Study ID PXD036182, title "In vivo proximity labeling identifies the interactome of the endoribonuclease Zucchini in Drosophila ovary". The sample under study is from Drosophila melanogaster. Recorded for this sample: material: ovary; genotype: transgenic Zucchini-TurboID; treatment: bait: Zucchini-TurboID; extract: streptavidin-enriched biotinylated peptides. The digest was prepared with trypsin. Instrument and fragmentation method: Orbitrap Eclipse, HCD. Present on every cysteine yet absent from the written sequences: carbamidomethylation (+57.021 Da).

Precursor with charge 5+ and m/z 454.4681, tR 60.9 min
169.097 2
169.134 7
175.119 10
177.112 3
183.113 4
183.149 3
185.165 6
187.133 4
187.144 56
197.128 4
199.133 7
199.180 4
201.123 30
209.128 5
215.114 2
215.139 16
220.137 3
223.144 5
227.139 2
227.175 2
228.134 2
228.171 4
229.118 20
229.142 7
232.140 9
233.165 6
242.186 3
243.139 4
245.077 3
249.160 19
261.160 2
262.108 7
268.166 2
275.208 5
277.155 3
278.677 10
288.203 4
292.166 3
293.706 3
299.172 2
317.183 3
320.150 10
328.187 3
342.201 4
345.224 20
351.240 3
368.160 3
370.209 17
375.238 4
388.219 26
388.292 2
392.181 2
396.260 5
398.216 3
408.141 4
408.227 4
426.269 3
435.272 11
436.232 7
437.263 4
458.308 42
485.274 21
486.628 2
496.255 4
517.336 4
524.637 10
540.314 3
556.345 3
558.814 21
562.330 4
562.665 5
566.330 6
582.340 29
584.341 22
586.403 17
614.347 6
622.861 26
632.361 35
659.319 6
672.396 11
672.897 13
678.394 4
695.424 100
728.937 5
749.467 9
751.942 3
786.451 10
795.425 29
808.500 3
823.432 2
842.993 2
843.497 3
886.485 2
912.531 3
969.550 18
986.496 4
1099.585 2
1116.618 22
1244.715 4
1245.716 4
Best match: STKAPVIDLVKFGYYKLLGR
Confidence: almost certain, 99%
Not ruled out: none
Modified residues: none | Cleavages seen: 17 of 19 | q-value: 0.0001 | Species: Drosophila melanogaster
Assignments:
* 169.10 = internal AP
* 169.13 = internal PV-CO
* 175.12 = y1
* 197.13 = internal PV
* 199.18 = internal LL-CO
* 201.12 = internal ID-CO
* 215.11 = y2-NH3
* 227.18 = internal LL
* 228.17 = internal VK
* 229.12 = internal ID
* 232.14 = y2
* 242.19 = internal KL
* 243.14 = b5^2
* 268.17 = internal APV
* 292.17 = internal YK
* 293.71 = y5^2
* 299.17 = b3-H2O
* 317.18 = b3
* 328.19 = internal VID
* 342.20 = internal IDL
* 345.22 = y3
* 368.16 = internal FGY
* 370.21 = b4-H2O
* 375.24 = y6^2
* 388.22 = b4
* 396.26 = internal KAPV
* 398.22 = b8-NH3^2
* 458.31 = y4
* 485.27 = b5
* 496.26 = internal KFGY
* 524.64 = y13^3
* 556.35 = a6
* 558.81 = y9^2
* 562.33 = y14^3
* 562.67 = y14^3 iso1
* 566.33 = b6-H2O
* 584.34 = b6
* 586.40 = y5
* 614.35 = y10-NH3^2
* 622.86 = y10^2
* 672.40 = y11^2
* 672.90 = y11^2 iso1
* 728.94 = y12^2
* 749.47 = y6
* 786.45 = y13^2
* 795.43 = b8-NH3
* 842.99 = y14^2
* 843.50 = y14^2 iso1
* 912.53 = y7
* 969.55 = y8
* 1099.59 = y9-NH3
* 1116.62 = y9
* 1244.72 = y10
* 1245.72 = y10 iso1